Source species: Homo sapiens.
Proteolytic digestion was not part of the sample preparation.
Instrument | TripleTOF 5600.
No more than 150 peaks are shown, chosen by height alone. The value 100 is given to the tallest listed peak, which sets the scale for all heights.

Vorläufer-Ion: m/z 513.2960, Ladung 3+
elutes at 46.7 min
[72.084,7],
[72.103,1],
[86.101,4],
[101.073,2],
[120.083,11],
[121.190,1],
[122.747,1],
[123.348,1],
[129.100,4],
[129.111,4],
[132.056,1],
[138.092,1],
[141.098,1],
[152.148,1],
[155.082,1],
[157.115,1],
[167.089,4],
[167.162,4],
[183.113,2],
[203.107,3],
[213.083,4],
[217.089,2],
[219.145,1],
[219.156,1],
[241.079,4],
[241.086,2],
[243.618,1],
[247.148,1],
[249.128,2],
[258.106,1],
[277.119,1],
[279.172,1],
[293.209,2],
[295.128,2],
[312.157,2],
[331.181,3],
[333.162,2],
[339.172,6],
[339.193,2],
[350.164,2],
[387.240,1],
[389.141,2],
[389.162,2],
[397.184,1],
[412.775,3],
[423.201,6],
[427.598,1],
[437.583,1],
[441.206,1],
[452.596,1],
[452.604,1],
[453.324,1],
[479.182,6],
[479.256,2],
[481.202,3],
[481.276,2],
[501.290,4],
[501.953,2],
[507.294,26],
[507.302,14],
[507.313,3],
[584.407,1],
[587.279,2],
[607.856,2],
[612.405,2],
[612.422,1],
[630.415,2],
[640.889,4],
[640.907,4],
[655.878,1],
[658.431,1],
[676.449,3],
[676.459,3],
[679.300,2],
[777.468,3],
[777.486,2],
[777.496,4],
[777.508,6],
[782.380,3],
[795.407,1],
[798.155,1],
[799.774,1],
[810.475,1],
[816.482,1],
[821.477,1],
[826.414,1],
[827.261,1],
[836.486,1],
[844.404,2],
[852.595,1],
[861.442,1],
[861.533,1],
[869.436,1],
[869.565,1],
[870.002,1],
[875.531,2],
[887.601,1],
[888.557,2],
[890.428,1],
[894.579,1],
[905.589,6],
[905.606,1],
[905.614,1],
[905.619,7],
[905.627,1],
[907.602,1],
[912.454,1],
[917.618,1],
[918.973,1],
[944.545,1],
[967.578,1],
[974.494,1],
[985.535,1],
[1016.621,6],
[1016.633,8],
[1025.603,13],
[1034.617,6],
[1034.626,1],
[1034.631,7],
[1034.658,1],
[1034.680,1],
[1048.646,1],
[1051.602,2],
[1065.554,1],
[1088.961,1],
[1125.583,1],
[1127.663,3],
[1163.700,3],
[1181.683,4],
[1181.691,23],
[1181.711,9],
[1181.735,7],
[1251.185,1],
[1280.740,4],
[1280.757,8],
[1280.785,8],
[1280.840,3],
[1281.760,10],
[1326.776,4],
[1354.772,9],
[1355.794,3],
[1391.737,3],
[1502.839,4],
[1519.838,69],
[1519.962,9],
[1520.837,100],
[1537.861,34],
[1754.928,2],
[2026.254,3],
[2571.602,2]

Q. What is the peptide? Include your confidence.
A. QEVFEKTKRLLF
Estimated probability: 99%

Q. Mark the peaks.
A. a1 101.07; immonium F 120.08; immonium R 129.11; b2-NH3 241.08; b2 258.11; y2 279.17; b7-NH3^2 423.20; y10^3 427.60; precursor-H2O^3 507.29; y10^2 640.89; y5 676.45; y6 777.50; y7-NH3 888.56; y7 905.59; y8-H2O 1016.62; y8 1034.63; y9-H2O 1163.70; y9 1181.71; y10 1280.79; b11-H2O 1354.77; b11-H2O iso1 1355.79; precursor 1537.86